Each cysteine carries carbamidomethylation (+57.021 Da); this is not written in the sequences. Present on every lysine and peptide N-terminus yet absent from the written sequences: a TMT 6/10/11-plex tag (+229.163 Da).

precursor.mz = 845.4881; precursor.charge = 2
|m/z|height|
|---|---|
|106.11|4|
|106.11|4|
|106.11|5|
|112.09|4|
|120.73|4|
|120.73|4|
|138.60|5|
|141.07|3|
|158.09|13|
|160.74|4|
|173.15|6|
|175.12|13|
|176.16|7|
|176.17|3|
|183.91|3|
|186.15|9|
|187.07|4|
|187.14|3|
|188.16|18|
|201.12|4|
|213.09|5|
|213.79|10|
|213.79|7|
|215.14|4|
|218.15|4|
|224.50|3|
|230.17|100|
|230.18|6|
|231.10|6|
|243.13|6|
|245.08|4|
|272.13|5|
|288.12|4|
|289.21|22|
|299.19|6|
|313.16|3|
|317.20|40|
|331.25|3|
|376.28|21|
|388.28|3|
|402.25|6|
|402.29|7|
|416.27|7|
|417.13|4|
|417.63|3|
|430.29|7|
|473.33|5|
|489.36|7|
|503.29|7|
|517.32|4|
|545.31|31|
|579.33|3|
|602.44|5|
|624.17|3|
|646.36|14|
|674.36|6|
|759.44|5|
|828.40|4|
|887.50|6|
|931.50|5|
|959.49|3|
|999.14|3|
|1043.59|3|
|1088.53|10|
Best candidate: SLDEGDIELLK - 99%
PTMs: only the fixed ones
Molecular formula: C69[13C]8H130N14[15N]2O25
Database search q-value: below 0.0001
Taxon: Drosophila melanogaster
Measured neutral mass: 1688.962 Da
Assigned peaks: 376.28: y1; 489.36: y2; 602.44: y3; 317.20: b1; 430.29: b2; 545.31: b3; 674.36: b4; 959.49: b7; 1088.53: b8; 828.40: b6-H2O; 289.21: a1; 402.29: a2; 517.32: a3; 646.36: a4; 931.50: a7; 417.13: internal DEGD; 230.17: tag ion

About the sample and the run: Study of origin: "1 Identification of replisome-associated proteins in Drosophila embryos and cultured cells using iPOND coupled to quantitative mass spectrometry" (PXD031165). Material from Drosophila melanogaster was analysed. Recorded for this sample: material: whole embryos; time: 3-5 h after egg laying (post-MZT); extract: iPOND streptavidin pull-down of EdU-labelled nascent chromatin; multiplexed conditions: EdU pulse and thymidine chase replicates. Digest: trypsin. Ion dissociation was performed by HCD.